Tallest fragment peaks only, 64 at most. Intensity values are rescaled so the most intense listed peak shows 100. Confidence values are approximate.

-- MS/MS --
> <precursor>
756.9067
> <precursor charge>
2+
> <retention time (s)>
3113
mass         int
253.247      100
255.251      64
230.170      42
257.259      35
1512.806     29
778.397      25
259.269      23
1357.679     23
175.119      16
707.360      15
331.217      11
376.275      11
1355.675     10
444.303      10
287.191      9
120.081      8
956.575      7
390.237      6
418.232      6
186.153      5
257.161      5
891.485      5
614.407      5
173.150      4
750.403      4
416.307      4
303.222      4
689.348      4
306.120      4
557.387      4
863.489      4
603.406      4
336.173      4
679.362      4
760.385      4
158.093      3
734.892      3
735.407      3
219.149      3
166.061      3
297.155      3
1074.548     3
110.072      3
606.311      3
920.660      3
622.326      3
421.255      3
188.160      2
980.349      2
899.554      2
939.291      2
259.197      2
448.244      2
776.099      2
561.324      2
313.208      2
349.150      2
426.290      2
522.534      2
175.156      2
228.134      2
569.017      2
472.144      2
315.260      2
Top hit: [+229.1629]-GMTSTAINSFVR, probability 0.99
Modified residues: a TMT 6/10/11-plex tag on the N-terminus
Error: +1.3 ppm
Organism: Pisum sativum
Order not fixed by the main ion series: T3-S4, N8-S9, F10-V11
Ions assigned: y1 at 175.119, y3 at 421.255, y5 at 622.326, y6 at 735.407, b1 at 287.191, b2 at 418.232, b4 at 606.311, b5 at 707.360, b6 at 778.397, b7 at 891.485, y1-17 at 158.093, y2-17 at 257.161, b5-18 at 689.348, b6-18 at 760.385, b9-18 at 1074.548, a1 at 259.197, a2 at 390.237, a5 at 679.362, a6 at 750.403, a7 at 863.489, precursor at 1512.806, int(NSF) at 349.150, immonium F at 120.081, whole tag at 230.170

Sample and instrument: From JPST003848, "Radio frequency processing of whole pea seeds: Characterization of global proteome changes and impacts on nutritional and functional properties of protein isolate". The biological material was derived from Lathyrus oleraceus subsp. oleraceus. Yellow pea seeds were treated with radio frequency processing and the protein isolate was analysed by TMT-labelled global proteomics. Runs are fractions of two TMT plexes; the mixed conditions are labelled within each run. Sample conditions: material: seed protein isolate. Enzyme used for proteolysis: trypsin. Analysis was carried out on Q Exactive.